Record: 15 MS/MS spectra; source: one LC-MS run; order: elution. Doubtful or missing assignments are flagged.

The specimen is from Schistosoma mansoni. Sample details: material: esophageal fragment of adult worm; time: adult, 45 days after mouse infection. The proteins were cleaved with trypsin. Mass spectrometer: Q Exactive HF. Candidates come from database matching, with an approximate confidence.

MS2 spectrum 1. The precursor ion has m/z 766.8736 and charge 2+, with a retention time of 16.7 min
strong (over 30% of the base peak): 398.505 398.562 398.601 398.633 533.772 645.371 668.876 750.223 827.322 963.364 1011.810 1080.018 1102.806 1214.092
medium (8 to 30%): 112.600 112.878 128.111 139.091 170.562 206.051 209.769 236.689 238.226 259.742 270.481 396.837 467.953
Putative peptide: unidentified
Neutral mass: 1531.733 Da

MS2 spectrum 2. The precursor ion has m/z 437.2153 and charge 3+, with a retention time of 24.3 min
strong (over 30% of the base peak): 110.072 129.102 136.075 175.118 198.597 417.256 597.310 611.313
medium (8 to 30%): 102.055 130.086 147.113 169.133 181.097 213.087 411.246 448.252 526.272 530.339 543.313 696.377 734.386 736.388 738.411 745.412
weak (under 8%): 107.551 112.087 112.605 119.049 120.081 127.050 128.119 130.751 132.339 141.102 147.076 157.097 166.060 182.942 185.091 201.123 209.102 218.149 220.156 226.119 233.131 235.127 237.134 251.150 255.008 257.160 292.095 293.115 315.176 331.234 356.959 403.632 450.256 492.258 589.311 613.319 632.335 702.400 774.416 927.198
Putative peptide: no peptide assigned
Neutral mass: 1308.624 Da

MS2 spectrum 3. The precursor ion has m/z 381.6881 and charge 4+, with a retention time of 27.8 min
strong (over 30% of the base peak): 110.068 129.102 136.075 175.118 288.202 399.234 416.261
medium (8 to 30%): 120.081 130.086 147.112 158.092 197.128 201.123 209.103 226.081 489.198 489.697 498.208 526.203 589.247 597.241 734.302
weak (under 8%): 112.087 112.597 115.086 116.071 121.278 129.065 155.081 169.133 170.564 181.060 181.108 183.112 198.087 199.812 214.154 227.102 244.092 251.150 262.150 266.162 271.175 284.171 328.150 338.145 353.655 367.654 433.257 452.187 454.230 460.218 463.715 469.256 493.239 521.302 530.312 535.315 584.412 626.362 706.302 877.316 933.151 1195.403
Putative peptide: ENYHAHENIQLR
Est. probability: 0.90
Calculated mass: 1522.7277 Da
Intensity explained: 59%
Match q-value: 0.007
Protein: Spectrin beta chain (A0A3Q0KNV9)
Neutral mass: 1522.723 Da
What each peak is: y1 175.118; y2 288.202; y3 416.261; b2 244.092; y1-NH3 158.092; y2-NH3 271.175; y3-NH3 399.234; y5-NH3 626.362; b2-H2O 226.081; b4-H2O 526.203; b5-H2O 597.241; b6-H2O 734.302; b6-H2O++ 367.654; b8-H2O++ 489.198; int(HA-CO) 181.108; int(HA) 209.103; int(AHE) 338.145; int(AHEN) 452.187; imm R-NH3 112.087; imm Y 136.075

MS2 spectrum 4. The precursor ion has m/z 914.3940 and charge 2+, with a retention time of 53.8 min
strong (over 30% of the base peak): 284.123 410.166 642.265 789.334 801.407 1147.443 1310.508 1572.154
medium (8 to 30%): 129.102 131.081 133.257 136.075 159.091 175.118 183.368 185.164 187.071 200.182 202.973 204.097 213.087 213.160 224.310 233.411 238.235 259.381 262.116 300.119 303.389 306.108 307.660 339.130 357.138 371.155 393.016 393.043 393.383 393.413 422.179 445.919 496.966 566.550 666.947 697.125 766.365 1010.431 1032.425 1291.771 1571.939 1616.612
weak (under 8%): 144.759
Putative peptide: not identified
Neutral mass: 1826.773 Da

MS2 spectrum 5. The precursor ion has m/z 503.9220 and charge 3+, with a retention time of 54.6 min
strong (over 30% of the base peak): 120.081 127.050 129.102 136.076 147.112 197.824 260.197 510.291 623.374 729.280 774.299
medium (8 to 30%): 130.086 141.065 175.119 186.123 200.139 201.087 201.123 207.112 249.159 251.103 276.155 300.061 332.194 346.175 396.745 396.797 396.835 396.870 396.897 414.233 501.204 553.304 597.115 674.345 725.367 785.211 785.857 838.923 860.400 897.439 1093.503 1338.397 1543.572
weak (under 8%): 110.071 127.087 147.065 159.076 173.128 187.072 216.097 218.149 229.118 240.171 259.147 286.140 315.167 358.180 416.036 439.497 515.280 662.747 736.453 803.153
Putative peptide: none found
Neutral mass: 1508.744 Da

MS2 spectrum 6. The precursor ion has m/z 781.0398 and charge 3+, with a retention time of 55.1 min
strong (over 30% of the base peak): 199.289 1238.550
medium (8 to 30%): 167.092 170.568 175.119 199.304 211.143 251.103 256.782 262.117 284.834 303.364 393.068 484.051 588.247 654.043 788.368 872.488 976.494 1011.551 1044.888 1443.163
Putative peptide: unassigned
Neutral mass: 2340.098 Da

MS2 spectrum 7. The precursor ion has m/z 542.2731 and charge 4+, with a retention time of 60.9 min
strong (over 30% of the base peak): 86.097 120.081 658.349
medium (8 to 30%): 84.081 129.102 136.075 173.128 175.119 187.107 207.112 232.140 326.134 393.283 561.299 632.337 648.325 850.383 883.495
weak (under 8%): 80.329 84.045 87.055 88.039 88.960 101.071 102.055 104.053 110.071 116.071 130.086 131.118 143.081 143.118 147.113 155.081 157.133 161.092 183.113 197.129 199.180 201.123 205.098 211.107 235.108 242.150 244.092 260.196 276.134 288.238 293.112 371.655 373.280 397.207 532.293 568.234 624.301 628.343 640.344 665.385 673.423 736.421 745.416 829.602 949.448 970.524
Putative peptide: unknown
Neutral mass: 2165.063 Da
Seems to contain ions of: ISFAYELIK, charge 2, m/z 542.31; its peaks: y1 147.113; b2 201.123; y2 260.196; y3 373.280; y5 665.385; y6 736.421; y7 883.495; y8 970.524

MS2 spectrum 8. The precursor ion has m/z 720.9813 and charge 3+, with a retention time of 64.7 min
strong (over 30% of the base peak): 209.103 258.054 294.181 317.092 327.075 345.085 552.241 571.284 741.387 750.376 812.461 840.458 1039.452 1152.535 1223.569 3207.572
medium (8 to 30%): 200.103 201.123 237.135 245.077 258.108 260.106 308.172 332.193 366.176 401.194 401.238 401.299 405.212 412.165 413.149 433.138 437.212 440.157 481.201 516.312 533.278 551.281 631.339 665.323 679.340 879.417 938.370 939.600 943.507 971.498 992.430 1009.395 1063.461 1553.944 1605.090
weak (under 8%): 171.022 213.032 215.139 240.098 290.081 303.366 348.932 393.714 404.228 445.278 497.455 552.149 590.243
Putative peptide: not identified
Neutral mass: 2159.922 Da

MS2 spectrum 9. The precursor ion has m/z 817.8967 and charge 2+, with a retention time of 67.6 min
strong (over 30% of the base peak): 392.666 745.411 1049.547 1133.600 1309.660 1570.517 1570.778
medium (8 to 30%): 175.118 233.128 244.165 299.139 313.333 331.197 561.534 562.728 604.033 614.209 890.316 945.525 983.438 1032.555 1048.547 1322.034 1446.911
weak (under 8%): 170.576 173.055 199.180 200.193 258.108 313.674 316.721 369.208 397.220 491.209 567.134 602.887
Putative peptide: unassigned
Neutral mass: 1633.779 Da
Seems to contain ions of: GDENTNEFIATQTSSILETASPK, charge 3, m/z 818.39; its peaks: b2 173.055; y2 244.165; y3 331.197; y7 745.411; y9 945.525; y10 1032.555; y11 1133.600

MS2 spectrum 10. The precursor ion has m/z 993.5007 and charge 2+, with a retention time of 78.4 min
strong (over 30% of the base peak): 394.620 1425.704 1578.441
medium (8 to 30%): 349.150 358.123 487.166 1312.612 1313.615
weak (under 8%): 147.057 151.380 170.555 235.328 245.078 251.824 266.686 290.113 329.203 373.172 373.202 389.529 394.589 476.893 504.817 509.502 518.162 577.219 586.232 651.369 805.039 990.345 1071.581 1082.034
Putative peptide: NAYLVLFFNSPSDITER
Est. probability: 0.60
Neutral mass: 1984.987 Da
What each peak is: y11 1312.612; y12 1425.704; b3 349.150; y11 isotope 1313.615

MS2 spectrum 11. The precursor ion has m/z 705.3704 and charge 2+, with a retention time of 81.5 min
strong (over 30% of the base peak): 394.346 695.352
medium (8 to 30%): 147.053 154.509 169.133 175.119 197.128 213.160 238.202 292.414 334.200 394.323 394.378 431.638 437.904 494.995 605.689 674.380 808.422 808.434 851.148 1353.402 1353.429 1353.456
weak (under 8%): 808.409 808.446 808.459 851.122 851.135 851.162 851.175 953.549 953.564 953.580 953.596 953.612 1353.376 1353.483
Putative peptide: no reliable match
Neutral mass: 1408.726 Da

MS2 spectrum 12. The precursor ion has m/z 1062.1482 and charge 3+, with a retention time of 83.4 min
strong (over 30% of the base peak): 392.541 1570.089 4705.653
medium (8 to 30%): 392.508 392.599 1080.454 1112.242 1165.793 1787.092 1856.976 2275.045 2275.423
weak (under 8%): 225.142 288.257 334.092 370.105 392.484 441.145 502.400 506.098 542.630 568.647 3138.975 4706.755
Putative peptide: no confident match
Neutral mass: 3183.423 Da

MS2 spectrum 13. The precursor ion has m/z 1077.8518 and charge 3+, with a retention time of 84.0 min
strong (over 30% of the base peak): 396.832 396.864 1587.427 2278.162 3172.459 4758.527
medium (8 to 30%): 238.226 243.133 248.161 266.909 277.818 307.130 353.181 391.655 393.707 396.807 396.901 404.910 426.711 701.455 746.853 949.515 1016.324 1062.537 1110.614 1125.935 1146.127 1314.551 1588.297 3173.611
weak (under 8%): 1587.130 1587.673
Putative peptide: no confident match
Neutral mass: 3230.534 Da

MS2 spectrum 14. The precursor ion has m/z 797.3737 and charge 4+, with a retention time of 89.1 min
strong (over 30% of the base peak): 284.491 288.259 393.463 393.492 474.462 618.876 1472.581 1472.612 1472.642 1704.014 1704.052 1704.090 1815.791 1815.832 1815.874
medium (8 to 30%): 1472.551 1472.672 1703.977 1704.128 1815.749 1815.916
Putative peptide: none found
Neutral mass: 3185.466 Da

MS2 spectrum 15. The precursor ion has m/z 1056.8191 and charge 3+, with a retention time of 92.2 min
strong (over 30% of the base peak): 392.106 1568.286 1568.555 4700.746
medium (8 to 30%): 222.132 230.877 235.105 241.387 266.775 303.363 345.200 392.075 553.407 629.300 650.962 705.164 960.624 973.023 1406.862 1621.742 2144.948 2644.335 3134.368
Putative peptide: unidentified
Neutral mass: 3167.435 Da